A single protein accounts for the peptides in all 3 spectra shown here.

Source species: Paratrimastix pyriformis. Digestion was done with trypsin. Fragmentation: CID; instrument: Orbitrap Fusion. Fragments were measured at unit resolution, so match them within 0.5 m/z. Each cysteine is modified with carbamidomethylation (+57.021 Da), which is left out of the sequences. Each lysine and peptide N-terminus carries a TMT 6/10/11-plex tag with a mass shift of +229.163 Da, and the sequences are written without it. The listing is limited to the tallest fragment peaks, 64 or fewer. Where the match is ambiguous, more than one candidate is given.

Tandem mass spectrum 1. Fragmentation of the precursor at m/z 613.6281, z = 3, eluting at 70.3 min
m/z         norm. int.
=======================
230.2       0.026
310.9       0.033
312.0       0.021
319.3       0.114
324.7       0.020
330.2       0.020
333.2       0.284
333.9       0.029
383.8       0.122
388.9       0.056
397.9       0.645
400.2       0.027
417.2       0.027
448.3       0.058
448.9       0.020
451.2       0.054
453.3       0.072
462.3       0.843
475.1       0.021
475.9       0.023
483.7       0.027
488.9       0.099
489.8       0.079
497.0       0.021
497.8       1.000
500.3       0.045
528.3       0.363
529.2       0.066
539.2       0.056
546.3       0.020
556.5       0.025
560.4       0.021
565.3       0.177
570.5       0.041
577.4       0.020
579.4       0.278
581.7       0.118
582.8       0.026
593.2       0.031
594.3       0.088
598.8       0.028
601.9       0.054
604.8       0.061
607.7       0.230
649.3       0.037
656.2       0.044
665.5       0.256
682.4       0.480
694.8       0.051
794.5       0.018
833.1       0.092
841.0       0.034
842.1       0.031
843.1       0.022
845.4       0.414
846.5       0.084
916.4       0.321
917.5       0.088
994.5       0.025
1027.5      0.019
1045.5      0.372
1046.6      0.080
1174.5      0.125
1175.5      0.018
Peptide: LGQHEEAYACFER
Probability: 99%
Fragment ions:
* 497.8 = b7++
* 462.3 = b6++
* 397.9 = b5++
* 682.4 = y5+
* 845.4 = y6+
* 1045.5 = y8+
* 528.3 = b3+
* 916.4 = y7+
* 333.2 = b4++
* 579.4 = b8++
* 665.5 = b4+
* 607.7 = parent-H2O+++
* 1174.5 = y9+
* 488.9 = b7-H2O++
* 833.1 = b12++
* 917.5 = y7+ iso1
* 594.3 = y4-NH3+
* 846.5 = y6+ iso1
* 1046.6 = y8+ iso1
* 453.3 = b6-H2O++
* 529.2 = b3+ iso1
* 451.2 = y3+
* 400.2 = b2+
* 994.5 = b7+
* 794.5 = b5+
* 1175.5 = y9+ iso1

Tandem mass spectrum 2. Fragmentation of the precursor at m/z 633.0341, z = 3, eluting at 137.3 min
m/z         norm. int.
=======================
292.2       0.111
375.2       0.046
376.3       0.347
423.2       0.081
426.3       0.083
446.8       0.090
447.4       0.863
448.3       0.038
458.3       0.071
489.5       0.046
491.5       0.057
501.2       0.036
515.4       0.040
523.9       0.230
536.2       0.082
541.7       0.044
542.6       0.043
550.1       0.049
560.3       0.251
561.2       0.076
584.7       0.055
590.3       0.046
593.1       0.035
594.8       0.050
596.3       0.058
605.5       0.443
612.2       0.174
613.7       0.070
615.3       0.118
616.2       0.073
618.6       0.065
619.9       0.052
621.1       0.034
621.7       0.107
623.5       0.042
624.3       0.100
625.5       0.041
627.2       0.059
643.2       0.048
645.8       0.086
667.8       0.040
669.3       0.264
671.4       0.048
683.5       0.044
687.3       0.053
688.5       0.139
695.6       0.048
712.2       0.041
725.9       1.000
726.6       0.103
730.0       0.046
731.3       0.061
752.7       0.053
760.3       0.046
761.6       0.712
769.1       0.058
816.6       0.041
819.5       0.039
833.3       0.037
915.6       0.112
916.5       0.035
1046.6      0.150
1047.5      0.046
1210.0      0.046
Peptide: LGTSIDVMYQLAK
Probability: 99%
Fragment ions:
* 725.9 = b11++
* 447.4 = y2+
* 761.6 = b12++
* 605.5 = b9++
* 376.3 = y1+
* 669.3 = b10++
* 560.3 = y3+ or a4+
* 523.9 = b8++
* 1046.6 = b8+
* 688.5 = y4+
* 915.6 = b7+
* 426.3 = y5++
* 458.3 = b7++
* 671.4 = y4-NH3+
* 1047.5 = b8+ iso1
* 683.5 = b5-H2O+
* 816.6 = b6+
* 448.3 = y2+ iso1
* 916.5 = b7+ iso1

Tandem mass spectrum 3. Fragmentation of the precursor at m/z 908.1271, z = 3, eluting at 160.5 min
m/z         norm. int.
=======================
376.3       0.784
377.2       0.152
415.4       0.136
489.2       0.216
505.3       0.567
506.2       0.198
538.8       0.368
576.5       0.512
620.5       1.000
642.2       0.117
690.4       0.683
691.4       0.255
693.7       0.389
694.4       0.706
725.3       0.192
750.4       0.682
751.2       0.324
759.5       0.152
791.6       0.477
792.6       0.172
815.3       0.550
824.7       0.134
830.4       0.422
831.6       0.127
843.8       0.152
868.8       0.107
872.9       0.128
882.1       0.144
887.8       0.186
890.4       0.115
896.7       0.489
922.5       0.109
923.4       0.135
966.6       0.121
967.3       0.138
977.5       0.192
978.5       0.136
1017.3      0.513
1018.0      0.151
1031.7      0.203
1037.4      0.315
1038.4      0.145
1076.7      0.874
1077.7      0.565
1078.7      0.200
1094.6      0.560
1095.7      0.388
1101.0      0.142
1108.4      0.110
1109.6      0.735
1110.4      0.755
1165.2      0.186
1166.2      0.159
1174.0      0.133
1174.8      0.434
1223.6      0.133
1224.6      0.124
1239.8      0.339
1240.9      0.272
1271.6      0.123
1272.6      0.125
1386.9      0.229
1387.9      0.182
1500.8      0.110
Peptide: AACNLAFVYFLEGDMTNAEK
Probability: 99%
Fragment ions:
* 1076.7 = b8+
* 376.3 = y1+
* 1109.6 = b18++
* 690.4 = y4+
* 750.4 = b11++
* 505.3 = y2+
* 1077.7 = b8+ iso1
* 1094.6 = y8+
* 815.3 = b12++
* 1017.3 = b16++
* 576.5 = y3+
* 791.6 = y5+
* 830.4 = b6+
* 693.7 = b10++
* 1095.7 = y8+ iso1
* 1239.8 = b9+
* 1037.4 = y7+
* 1240.9 = b9+ iso1
* 691.4 = y4+ iso1
* 506.2 = y2+ iso1
* 977.5 = b7+
* 1165.2 = b19-H2O++
* 792.6 = y5+ iso1
* 377.2 = y1+ iso1
* 843.8 = b13++
* 759.5 = b5+
* 1038.4 = y7+ iso1
* 978.5 = b7+ iso1
* 1174.0 = b19++
* 1223.6 = y9+
* 831.6 = b6+ iso1
* 1224.6 = y9+ iso1
* 966.6 = b15++
* 922.5 = y6+

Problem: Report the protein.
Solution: Intraflagellar transport protein 88 (PAPYR_3889, A0ABQ8UNH2).

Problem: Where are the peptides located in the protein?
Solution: AACNLAFVYFLEGDMTNAEK (270-289), LGQHEEAYACFER (349-361), LGTSIDVMYQLAK (366-378).

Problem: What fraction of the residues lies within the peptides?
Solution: 46 of 534 residues (9%).